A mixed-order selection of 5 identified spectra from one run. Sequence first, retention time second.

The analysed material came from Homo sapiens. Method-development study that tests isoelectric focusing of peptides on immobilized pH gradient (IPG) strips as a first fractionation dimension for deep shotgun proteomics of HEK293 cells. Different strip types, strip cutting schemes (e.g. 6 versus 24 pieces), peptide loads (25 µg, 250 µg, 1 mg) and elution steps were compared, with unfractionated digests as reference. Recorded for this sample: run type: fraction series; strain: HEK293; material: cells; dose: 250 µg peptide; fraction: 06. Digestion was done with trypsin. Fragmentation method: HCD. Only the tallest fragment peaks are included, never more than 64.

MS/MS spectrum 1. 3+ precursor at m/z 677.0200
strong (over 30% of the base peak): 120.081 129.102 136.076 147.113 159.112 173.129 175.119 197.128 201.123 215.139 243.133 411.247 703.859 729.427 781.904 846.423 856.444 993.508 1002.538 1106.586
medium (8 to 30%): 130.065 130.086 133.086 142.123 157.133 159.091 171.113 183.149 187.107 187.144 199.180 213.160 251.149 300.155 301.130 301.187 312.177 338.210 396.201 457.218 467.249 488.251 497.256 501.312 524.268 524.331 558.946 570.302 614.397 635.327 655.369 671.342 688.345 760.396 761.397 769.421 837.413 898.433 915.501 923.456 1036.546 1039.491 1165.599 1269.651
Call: (pyro)-QILEGVHYLHSNMIVHR (strong, 90%)
Peak labels: 136.08 is imm. Y; 175.12 is y1; 197.13 is a2; 213.16 is int. IV; 215.14 is int. LE-CO; 243.13 is int. LE; 251.15 is int. LH; 300.16 is int. LEG; 301.13 is int. HY; 312.18 is y2; 338.21 is b3; 411.25 is y3; 457.22 is int. GVHY; 467.25 is b4; 488.25 is y8-H2O++; 497.26 is y8++; 524.27 is b5; 524.33 is y4; 635.33 is y10++; 655.37 is y5; 671.34 is p-NH3+++; 703.86 is y11++; 760.40 is b7; 769.42 is y6; 781.90 is y13++; 837.41 is y14-H2O++; 846.42 is y14++; 856.44 is y7; 923.46 is b8; 993.51 is y8; 1036.55 is b9; 1106.59 is y9; 1269.65 is y10
Retention time: 132.7 min

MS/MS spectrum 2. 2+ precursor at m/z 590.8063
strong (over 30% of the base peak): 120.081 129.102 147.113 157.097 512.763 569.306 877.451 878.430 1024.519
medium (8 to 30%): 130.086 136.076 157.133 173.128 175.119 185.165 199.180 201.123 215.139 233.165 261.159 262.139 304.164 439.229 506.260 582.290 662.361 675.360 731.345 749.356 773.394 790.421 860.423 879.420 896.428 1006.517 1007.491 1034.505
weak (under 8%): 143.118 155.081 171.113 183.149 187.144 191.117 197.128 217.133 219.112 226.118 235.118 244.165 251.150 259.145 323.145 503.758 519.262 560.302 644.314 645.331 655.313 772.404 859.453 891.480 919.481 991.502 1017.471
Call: (carb)-IFSQRPFDK (very strong, 99%)
Peak labels: 120.08 is imm. F; 129.10 is a1; 130.09 is y1-NH3; 147.11 is y1; 157.10 is b1; 262.14 is y2; 304.16 is b2; 439.23 is y7++; 503.76 is y8-H2O++; 506.26 is y4; 512.76 is y8++; 582.29 is p-NH3++; 645.33 is y5-NH3; 662.36 is y5; 675.36 is b5; 772.40 is b6; 773.39 is y6-NH3; 790.42 is y6; 860.42 is y7-NH3; 877.45 is y7; 891.48 is a7; 919.48 is b7; 1006.52 is y8-H2O; 1007.49 is y8-NH3; 1017.47 is b8-NH3; 1024.52 is y8; 1034.51 is b8
Retention time: 123.3 min

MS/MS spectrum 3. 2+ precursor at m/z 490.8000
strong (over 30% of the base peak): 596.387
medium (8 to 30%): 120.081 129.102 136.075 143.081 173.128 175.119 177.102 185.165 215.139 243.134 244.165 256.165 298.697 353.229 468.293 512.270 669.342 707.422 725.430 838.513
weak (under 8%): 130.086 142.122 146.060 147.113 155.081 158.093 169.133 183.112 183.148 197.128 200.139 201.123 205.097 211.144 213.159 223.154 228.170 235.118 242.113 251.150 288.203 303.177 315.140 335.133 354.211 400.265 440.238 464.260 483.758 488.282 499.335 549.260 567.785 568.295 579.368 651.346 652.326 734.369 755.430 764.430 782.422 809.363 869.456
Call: (carb)-VLEPVRPK (strong, 90%)
Peak labels: 129.10 is y1-H2O; 130.09 is y1-NH3; 143.08 is b1; 147.11 is y1; 169.13 is int. PV-CO; 197.13 is int. PV; 215.14 is int. LE-CO; 228.17 is a2; 243.13 is int. LE; 244.17 is y2; 256.17 is b2; 298.70 is y5++; 353.23 is int. PVR; 354.21 is y6-H2O++; 400.27 is y3; 499.34 is y4; 596.39 is y5; 707.42 is y6-H2O; 725.43 is y6; 838.51 is y7
Retention time: 74.9 min

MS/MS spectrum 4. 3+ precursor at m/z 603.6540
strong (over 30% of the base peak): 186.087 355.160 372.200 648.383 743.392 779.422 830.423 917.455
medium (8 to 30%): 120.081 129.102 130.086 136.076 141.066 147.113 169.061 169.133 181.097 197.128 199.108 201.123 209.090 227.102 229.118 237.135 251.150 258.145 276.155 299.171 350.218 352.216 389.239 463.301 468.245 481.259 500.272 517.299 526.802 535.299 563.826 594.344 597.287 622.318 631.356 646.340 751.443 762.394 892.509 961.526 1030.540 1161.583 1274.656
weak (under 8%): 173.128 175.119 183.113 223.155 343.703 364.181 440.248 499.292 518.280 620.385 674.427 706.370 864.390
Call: ANIVHLMLSSPEQIQ(deam)K (very strong, 99%)
Peak labels: 129.10 is y1-H2O; 130.09 is y1-NH3; 147.11 is y1; 169.06 is b2-NH3; 173.13 is int. LS-CO; 183.11 is int. LS-H2O; 186.09 is b2; 199.11 is int. PE-CO; 201.12 is int. LS; 209.09 is int. PE-H2O; 223.16 is int. HL-CO; 227.10 is int. PE; 237.14 is int. VH; 251.15 is int. HL; 258.15 is y2-H2O; 276.16 is y2; 299.17 is b3; 350.22 is int. IVH; 355.16 is int. PEQ; 372.20 is y6++; 389.24 is y3; 463.30 is int. IVHL; 468.25 is int. PEQI; 481.26 is int. VHLM; 500.27 is y4-NH3; 517.30 is y4; 535.30 is b5; 597.29 is int. PEQIQ(deam); 620.39 is a6; 631.36 is b6-NH3; 646.34 is y5; 648.38 is b6; 706.37 is y12++; 743.39 is y6; 762.39 is b7-NH3; 779.42 is b7; 830.42 is y7; 892.51 is b8; 917.46 is y8; 961.53 is b9-H2O; 1030.54 is y9; 1161.58 is y10; 1274.66 is y11
Retention time: 132.9 min

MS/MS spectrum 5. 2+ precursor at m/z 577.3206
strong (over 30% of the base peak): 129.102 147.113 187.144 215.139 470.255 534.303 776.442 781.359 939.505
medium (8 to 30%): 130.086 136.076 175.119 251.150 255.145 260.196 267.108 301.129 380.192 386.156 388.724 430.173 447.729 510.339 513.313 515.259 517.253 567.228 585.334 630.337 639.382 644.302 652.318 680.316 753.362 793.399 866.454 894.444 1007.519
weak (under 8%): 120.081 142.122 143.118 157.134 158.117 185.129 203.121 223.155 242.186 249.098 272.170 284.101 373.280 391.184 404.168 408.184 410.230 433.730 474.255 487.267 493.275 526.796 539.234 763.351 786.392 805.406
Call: TLYHEHIIK (very strong, 99%)
Peak labels: 129.10 is y1-H2O; 130.09 is y1-NH3; 136.08 is imm. Y; 147.11 is y1; 187.14 is a2; 215.14 is b2; 223.16 is int. HI-CO; 242.19 is y2-H2O; 249.10 is int. HE-H2O; 251.15 is int. HI; 260.20 is y2; 267.11 is int. HE; 301.13 is int. YH; 373.28 is y3; 380.19 is int. EHI; 386.16 is int. HEH-H2O; 388.72 is y6++; 391.18 is b6++; 404.17 is int. HEH; 430.17 is int. YHE; 447.73 is b7++; 470.26 is y7++; 487.27 is a4; 493.28 is int. EHII; 510.34 is y4; 515.26 is b4; 517.25 is int. HEHI; 526.80 is y8++; 567.23 is int. YHEH; 639.38 is y5; 644.30 is b5; 753.36 is a6; 763.35 is b6-H2O; 776.44 is y6; 781.36 is b6; 866.45 is a7; 894.44 is b7; 939.51 is y7
Retention time: 48.2 min